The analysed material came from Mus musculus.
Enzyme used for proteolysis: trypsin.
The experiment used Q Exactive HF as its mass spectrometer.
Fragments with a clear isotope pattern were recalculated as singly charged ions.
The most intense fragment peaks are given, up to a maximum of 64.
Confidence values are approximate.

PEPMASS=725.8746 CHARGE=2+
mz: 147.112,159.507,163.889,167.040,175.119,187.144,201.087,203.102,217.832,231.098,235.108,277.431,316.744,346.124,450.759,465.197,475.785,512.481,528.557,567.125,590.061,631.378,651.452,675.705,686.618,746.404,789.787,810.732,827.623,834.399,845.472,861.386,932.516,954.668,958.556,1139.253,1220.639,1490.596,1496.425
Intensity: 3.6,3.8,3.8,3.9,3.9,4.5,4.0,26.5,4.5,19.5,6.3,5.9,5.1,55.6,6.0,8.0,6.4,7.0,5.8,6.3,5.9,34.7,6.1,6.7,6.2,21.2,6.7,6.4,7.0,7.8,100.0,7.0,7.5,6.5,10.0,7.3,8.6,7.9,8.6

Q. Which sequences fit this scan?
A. TEDFIVDTLELR, confident, 99%

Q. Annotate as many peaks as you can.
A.
175.119 → y1
203.102 → a2
231.098 → b2
346.124 → b3
631.378 → y5
746.404 → y6
845.472 → y7
958.556 → y8

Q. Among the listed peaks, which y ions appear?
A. y1, y5, y6, y7 and y8.

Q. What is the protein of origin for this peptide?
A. Exosome complex component 10 (Exosc10, P56960), residues 335 to 346.

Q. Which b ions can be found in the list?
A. b2 and b3.

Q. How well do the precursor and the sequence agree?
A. The theoretical value, m/z 725.8748, yields a relative error of -0.3 ppm.